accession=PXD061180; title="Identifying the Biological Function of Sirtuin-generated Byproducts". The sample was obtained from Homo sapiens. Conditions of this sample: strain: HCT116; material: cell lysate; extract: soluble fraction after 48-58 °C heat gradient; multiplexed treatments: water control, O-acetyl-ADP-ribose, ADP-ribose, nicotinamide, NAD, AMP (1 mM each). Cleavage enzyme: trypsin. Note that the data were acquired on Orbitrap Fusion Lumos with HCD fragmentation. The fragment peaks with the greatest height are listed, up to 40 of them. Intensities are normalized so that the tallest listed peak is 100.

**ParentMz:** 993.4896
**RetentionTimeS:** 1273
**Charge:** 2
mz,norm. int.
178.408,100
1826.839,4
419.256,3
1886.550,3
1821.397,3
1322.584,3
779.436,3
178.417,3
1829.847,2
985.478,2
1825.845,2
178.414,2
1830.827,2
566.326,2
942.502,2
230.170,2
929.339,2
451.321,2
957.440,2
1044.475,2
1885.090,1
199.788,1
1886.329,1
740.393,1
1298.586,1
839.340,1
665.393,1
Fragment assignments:
- 419.256: b(1)
- 451.321: y(1)
- 566.326: b(2)
- 665.393: b(3)
- 740.393: y(3)
- 779.436: b(4)
- 942.502: b(5)
- 957.440: y(5)
- 1044.475: y(6)
Proposed sequence: (tmtpro)-NFVNYSGC(cam)C(cam)EK(tmtpro) - 90%
Calculated monoisotopic mass: 1984.9632 Da; Mass error: +0.7 ppm; Matched intensity: 11%; Bonds covered: 8 of 10; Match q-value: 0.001; From protein: E3 ubiquitin-protein ligase RNF34 (RNF34, Q969K3); Residues: 279-289; Species: Homo sapiens; Residues the ladder does not order: G7-C8, C9-E10